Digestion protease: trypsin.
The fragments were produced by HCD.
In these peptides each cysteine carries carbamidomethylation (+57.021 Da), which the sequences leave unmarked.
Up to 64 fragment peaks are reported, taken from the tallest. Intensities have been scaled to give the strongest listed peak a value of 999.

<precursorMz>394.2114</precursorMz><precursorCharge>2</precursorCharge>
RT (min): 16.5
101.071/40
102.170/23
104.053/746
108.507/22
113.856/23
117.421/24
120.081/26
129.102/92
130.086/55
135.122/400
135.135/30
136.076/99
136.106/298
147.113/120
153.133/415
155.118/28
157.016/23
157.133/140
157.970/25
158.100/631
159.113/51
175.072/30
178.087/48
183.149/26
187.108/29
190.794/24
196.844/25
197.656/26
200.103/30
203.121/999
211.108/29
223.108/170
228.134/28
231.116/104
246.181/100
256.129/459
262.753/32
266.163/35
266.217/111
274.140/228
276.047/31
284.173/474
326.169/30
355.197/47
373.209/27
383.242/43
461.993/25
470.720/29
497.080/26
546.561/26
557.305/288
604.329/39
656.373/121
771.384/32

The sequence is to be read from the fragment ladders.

With a charge of 2+, the precursor at m/z 394.2114 amounts to 786.408 Da as a neutral molecule.

y-ion ladder, read starting at the C-terminus, from H2O plus a proton (19.018):
y1 153.133: +134.115 = K(+6.02)
y2 284.173: +131.040 = M
y3 383.242: +99.069 = V
y5 557.305: +174.063 = a gap consistent with S + S
y6 656.373: +99.068 = V
Gap between the last y ion and the whole peptide (MH+): 131.04 = M

From these steps alone: MV{174.063}VMK[Label:13C(6)].

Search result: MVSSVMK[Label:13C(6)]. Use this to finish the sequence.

- SS: calculated 174.064, observed 174.063
The whole peptide comes to 786.408 Da, against 786.408 measured.

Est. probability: 99%
Identified fragments:
153.133,y1
284.173,y2
383.242,y3
557.305,y5
656.373,y6
231.116,b2
135.122,y1-H2O
136.106,y1-NH3
266.163,y2-H2O
203.121,a2
159.113,int. VS-CO
175.072,int. SS
187.108,int. VS
256.129,int. VSS-H2O
274.140,int. VSS
373.209,int. VSSV
104.053,imm. M